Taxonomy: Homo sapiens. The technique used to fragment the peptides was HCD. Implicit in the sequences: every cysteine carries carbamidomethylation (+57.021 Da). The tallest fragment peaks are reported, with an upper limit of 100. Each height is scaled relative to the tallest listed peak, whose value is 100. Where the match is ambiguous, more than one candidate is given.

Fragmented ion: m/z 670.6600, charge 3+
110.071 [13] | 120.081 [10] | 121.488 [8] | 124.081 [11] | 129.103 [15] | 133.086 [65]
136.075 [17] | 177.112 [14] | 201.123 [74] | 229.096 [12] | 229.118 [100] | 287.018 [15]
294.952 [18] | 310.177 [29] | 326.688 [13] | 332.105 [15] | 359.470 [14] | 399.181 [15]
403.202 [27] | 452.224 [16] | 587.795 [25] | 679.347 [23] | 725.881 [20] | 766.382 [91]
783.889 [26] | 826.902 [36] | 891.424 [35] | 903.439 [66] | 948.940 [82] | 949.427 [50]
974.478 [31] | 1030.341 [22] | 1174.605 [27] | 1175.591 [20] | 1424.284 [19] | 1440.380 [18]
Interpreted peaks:
  403.202 y5
  679.347 y7
  766.382 y8
  903.439 y9
  452.224 y9^2
  974.478 y10
  1174.605 y12
  587.795 y12^2
  725.881 y14^2
  826.902 y16^2
  891.424 y17^2
  948.940 y18^2
  229.118 b2
  201.123 a2
  332.105 int(DES)
  110.071 imm. H
  136.075 imm. Y
Sequences that fit:
- LDESDLYSLAHSYLGGGGR 90%
PTMs: none
Precursor error: +4.5 ppm
Bonds covered: 10 of 18
Protein match: Nuclear protein 1 (NUPR1, O60356)
Species: Homo sapiens
Precursor neutral mass: 2008.958 Da
Order not fixed by the main ion series: S4-D5, L6-Y7, S8-L9, Y13-L14, G15-R19